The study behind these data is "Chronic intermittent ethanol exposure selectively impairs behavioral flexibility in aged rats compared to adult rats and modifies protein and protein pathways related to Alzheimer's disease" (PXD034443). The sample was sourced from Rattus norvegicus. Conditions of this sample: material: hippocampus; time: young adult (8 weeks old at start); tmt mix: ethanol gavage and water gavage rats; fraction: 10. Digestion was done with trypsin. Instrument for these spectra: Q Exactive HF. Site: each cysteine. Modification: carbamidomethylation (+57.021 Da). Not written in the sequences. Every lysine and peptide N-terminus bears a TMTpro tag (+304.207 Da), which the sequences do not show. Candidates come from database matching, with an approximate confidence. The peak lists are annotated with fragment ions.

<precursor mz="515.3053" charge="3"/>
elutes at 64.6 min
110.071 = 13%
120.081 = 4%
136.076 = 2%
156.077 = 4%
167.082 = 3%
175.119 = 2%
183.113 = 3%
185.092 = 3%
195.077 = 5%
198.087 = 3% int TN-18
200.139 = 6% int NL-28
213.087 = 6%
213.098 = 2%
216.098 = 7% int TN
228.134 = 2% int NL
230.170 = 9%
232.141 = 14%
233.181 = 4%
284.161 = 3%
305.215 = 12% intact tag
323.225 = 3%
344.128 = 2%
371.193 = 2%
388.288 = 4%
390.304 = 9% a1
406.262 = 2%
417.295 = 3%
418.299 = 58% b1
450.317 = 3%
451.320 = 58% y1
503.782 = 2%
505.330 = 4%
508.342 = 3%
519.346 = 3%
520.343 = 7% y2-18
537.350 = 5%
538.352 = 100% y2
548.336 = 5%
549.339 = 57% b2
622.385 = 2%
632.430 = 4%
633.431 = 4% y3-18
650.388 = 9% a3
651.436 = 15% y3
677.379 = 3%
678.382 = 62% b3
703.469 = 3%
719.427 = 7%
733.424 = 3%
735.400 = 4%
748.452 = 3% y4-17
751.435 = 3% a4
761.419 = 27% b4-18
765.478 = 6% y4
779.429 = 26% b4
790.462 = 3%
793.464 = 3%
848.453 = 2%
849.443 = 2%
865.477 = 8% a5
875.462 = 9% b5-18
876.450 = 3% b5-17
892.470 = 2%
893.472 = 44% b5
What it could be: {"LMETNLSK": "high"}
Modified residues: only the fixed ones
Molecular formula: C55[13C]14H120N12[15N]4O20S
Calculated mass: 1542.8937 Da
Precursor mass error: +0.3 ppm
Bonds covered: 7 of 7
Protein match: Nuclear receptor interacting protein 3 (Nrip3, D4A2K5)
Taxon: Rattus norvegicus
Precursor neutral mass: 1542.894 Da
Stretches of unproven order: none